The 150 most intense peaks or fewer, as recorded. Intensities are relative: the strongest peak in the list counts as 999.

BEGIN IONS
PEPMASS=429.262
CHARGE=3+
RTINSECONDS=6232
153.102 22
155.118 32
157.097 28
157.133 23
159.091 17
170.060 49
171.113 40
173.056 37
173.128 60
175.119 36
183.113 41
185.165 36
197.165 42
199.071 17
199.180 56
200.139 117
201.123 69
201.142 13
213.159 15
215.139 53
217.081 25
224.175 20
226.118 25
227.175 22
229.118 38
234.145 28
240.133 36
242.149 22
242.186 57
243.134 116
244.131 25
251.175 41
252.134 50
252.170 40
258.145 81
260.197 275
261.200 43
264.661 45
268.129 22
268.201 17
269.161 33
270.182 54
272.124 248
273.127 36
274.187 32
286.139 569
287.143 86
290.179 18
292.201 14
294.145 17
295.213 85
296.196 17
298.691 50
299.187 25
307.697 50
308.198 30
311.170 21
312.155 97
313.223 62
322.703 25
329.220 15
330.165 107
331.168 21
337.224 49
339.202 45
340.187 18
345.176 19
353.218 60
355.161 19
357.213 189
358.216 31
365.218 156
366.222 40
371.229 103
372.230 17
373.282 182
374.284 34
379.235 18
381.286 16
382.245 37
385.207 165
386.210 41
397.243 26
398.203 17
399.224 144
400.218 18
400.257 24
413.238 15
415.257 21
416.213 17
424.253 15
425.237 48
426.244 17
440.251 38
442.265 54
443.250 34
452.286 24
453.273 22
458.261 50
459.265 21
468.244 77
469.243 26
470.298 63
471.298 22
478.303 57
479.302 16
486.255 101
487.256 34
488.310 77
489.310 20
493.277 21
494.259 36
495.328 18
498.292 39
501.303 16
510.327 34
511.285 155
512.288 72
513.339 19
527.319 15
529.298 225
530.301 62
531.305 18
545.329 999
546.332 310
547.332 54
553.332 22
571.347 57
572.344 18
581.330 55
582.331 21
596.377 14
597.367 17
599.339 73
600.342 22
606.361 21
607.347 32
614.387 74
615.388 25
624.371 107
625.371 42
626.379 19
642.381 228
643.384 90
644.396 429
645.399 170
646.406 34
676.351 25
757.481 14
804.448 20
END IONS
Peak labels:
157.097 → internal-VG
173.056 → internal-GD
173.128 → internal-SL-CO
183.113 → b2-NH3
185.165 → internal-LV-CO
199.071 → internal-ES-H2O
199.180 → internal-LI-CO
200.139 → b2
201.123 → internal-SL
201.142 → b2+i
213.159 → internal-LV
215.139 → internal-LE-CO
217.081 → internal-ES
227.175 → internal-LI
229.118 → internal-DL
242.186 → y2-H2O
243.134 → internal-LE
260.197 → y2
261.200 → y2+i
270.182 → internal-LVG
272.124 → internal-VGD
273.127 → internal-VGD+i
286.139 → internal-GDL
287.143 → internal-GDL+i
295.213 → b3-H2O
296.196 → b3-NH3
312.155 → internal-LES-H2O
313.223 → b3
322.703 → y6^2
330.165 → internal-LES
331.168 → internal-LES+i
357.213 → internal-SLVG
358.216 → internal-SLVG+i
371.229 → b7^2
373.282 → y3
374.284 → y3+i
385.207 → internal-LVGD
386.210 → internal-LVGD+i
399.224 → internal-GDLI
424.253 → b4-H2O
425.237 → b4-NH3
426.244 → b4-NH3+i
442.265 → b4
443.250 → internal-LESL
458.261 → internal-KLES
459.265 → internal-KLES+i
470.298 → y4-H2O
471.298 → y4-H2O+i
488.310 → y4
489.310 → y4+i
501.303 → a5
511.285 → b5-H2O
512.288 → b5-H2O+i
527.319 → y5-H2O
529.298 → b5
530.301 → b5+i
531.305 → b5+2i
545.329 → y5
546.332 → y5+i
547.332 → y5+2i
614.387 → a6
615.388 → a6+i
624.371 → b6-H2O
625.371 → b6-H2O+i
626.379 → b6-H2O+2i
642.381 → b6
643.384 → b6+i
644.396 → y6
645.399 → y6+i
646.406 → y6+2i
757.481 → y7
Candidates, best first:
1. AKLESLVGDLIK (prob. 99%)
Modified residues: none | Formula: C58H104N14O18 | Intensity explained: 73% | Cleavages seen: 9 of 11 | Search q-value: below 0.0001 | Neutral mass: 1284.764 Da | Order taken from the database: A1-K2, I11-K12

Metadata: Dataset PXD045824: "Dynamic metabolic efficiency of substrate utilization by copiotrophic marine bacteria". The study covers Alteromonas macleodii and Ruegeria pomeroyi DSS-3. Conditions of this sample: strain: DSS-3; material: cells; medium: glucose + acetate. Protein digestion was performed with trypsin. Data were collected on Orbitrap Fusion.